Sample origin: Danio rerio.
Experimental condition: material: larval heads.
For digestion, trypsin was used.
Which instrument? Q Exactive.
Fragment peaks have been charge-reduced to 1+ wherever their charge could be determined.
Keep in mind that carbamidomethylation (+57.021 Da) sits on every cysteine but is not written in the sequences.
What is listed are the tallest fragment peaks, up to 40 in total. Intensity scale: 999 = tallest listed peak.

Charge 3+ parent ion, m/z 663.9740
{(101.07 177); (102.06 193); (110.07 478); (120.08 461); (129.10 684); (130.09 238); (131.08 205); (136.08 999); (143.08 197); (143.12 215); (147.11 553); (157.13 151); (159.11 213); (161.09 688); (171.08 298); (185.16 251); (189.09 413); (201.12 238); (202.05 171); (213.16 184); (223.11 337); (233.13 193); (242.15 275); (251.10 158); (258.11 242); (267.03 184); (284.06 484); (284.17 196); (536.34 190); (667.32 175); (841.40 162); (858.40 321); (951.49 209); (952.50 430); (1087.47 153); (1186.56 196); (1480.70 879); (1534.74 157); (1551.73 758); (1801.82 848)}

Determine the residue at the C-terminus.
Lysine, written K.

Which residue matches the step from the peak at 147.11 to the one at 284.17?
Peak-to-peak difference 137.06; matches histidine (H), residue mass 137.06.

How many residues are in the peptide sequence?
16 residues long.

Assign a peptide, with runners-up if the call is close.
TSSYAFFVQTCREEHK
Assignment confidence: 99%

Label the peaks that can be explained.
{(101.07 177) imm(Q); (102.06 193) imm(E); (110.07 478) imm(H); (120.08 461) imm(F); (129.10 684) y1-H2O; (130.09 238) y1-NH3; (131.08 205) unknown; (136.08 999) imm(Y); (143.08 197) unknown; (143.12 215) unknown; (147.11 553) y1; (157.13 151) unknown; (159.11 213) unknown; (161.09 688) a2; (171.08 298) b2-H2O; (185.16 251) unknown; (189.09 413) b2; (201.12 238) unknown; (202.05 171) unknown; (213.16 184) unknown; (223.11 337) int. SY-CO; (233.13 193) unknown; (242.15 275) unknown; (251.10 158) int. SY; (258.11 242) b3-H2O; (267.03 184) unknown; (284.06 484) unknown; (284.17 196) y2; (536.34 190) unknown; (667.32 175) y10 2+; (841.40 162) unknown; (858.40 321) y6; (951.49 209) unknown; (952.50 430) unknown; (1087.47 153) unknown; (1186.56 196) y9; (1480.70 879) y11; (1534.74 157) unknown; (1551.73 758) y12; (1801.82 848) y14}

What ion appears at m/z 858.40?
Ion y6 is the peak at m/z 858.40: the last 6 residues (CREEHK), charge 1+.

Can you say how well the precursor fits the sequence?
Theory gives m/z 663.9756; the error is then -2.5 ppm.

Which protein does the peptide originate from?
High mobility group protein B2 (hmgb2a, A0A8M1N808), residues 12 to 27.

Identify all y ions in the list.
y1, y2, y6, y9, y10, y11, y12 and y14.